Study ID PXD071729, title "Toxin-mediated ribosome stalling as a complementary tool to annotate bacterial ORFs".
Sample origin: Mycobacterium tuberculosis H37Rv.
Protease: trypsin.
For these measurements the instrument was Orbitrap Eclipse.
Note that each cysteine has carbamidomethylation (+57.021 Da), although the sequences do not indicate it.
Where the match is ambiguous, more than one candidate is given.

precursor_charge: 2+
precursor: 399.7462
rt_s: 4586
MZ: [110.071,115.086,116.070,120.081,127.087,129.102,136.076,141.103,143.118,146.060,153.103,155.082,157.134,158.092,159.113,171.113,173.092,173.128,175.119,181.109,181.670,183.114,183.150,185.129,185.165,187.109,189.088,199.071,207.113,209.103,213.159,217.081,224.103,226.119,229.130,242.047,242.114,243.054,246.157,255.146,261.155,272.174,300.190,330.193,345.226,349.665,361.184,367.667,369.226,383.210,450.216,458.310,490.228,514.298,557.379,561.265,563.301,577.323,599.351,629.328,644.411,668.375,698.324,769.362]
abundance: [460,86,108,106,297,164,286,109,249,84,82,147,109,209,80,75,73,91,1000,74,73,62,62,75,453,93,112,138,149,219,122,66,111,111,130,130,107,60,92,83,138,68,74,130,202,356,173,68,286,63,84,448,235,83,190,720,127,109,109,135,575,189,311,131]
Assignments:
175.119: y(1)
246.157: y(2)
345.226: y(3)
458.310: y(4)
557.379: y(5)
644.411: y(6)
155.082: b(2)
242.114: b(3)
158.092: y(1)-NH3
229.130: y(2)-NH3
224.103: b(3)-H2O
127.087: a(2)
Best match: GPSVLVAR (almost certain)
Matched intensity: 31%; Bonds covered: 6 of 7; Species: Mycobacterium tuberculosis; Neutral mass: 797.478 Da; Stretches of unproven order: G1-P2
Probable second peptide in the scan: LVDTAHAEADR [z=3] - b(2) 213.159, y(3) 361.184, y(4) 490.228, y(5) 561.265, y(6) 698.324, y(7) 769.362